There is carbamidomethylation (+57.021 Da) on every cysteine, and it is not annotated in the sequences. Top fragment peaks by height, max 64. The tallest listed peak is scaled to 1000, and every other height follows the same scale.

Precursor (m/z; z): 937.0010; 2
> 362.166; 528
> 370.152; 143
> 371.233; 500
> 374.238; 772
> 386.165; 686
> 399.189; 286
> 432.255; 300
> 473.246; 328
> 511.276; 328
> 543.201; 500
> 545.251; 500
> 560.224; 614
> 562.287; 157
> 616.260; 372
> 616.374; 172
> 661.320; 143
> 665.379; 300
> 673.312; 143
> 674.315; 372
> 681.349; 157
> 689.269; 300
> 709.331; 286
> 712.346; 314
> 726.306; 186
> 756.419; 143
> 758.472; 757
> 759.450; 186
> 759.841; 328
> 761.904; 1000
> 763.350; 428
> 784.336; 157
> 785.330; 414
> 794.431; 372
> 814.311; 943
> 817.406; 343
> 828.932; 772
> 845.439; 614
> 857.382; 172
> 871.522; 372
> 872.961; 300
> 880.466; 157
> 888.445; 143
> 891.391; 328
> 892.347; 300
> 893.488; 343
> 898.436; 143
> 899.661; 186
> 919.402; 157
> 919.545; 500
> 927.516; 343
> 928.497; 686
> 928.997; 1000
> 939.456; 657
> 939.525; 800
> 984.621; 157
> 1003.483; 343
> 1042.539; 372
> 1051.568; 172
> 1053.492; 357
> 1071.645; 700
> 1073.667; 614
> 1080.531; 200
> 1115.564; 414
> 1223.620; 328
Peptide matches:
1. LSSEQQESLLNVLEKR: high, 99%
Modifications: none
Precursor mass error: -4.2 ppm
Explained intensity: 21%
Measured neutral mass: 1871.987 Da
Annotated peaks: 399.189 b4-H2O; 432.255 y3; 545.251 b5; 673.312 b6; 784.336 b7-H2O; 785.330 b7-NH3; 871.522 y7; 880.466 y15^2; 928.497 p-NH3^2; 928.997 p-NH3^2 iso1; 984.621 y8; 1071.645 y9; 1115.564 b10

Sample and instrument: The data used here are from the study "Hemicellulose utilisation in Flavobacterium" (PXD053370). Origin (species): Flavobacterium sp. F52. The sample: strain: DSM2064 (UW101); material: whole cells; medium: minimal A medium with glucose. The proteins were cleaved with trypsin. What were the spectra measured on? Orbitrap Fusion.